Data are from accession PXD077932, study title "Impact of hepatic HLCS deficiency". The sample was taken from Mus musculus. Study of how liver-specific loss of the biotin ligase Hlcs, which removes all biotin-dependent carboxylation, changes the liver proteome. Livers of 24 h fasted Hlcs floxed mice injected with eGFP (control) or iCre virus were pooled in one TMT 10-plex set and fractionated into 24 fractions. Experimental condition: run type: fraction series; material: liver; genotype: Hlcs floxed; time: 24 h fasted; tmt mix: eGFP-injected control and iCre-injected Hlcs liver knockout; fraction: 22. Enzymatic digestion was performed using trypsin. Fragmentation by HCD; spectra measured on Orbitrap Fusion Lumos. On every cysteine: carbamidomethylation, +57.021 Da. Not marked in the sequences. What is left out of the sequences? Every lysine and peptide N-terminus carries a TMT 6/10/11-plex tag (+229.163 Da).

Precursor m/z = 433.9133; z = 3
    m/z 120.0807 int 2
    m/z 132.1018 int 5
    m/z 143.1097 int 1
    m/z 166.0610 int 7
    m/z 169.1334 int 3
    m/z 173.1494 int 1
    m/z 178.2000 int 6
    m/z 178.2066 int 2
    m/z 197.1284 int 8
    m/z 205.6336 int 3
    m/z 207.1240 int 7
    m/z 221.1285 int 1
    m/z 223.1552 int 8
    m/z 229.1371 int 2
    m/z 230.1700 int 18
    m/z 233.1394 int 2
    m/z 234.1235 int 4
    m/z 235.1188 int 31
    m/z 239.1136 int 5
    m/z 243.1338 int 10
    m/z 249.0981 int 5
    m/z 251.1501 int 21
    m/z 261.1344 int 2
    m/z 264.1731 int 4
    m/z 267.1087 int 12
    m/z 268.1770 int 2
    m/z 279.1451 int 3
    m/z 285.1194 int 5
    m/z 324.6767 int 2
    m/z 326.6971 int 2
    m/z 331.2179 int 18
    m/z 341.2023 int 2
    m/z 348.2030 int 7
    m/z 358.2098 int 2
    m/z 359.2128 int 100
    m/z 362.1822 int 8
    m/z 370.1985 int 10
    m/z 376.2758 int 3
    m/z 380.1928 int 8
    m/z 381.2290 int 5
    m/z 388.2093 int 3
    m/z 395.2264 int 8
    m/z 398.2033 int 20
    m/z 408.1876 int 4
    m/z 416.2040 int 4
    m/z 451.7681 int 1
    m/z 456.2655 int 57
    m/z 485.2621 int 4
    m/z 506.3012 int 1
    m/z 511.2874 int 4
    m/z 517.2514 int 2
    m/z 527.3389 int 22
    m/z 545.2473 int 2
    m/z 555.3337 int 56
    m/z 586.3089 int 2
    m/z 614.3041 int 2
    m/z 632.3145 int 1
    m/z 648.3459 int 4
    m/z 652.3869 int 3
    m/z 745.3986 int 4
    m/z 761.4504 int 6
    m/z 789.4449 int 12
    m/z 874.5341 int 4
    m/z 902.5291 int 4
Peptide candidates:
#1 EPVPHLHEL (99%)
Modifications: only the fixed ones
Formula: C57[13C]4H95N14[15N]O16
Backbone bonds with an ion: 7 of 8
Protein: N-fatty-acyl-amino acid synthase/hydrolase PM20D1 (Pm20d1, Q8C165)
Protein positions: 495-503
Residues whose order the peaks leave open: H7-E8
Peak assignments: 132.1018 y1; 169.1334 int PV-28; 197.1284 int PV; 207.1240 int PH-28; 223.1552 int HL-28; 230.1700 tag ion; 235.1188 int PH; 239.1136 int HE-28; 243.1338 y2-18; 249.0981 int HE-18; 251.1501 int HL; 267.1087 int HE; 324.6767 y5^2+; 331.2179 a1; 348.2030 int PHL; 359.2128 b1; 380.1928 y3-18; 388.2093 int HLH; 395.2264 b5^2+; 398.2033 y3; 451.7681 b6^2+; 456.2655 b2; 485.2621 int PHLH; 511.2874 y4; 517.2514 int HLHE; 527.3389 a3; 555.3337 b3; 614.3041 int PHLHE; 648.3459 y5; 652.3869 b4; 745.3986 y6; 761.4504 a5; 789.4449 b5; 874.5341 a6; 902.5291 b6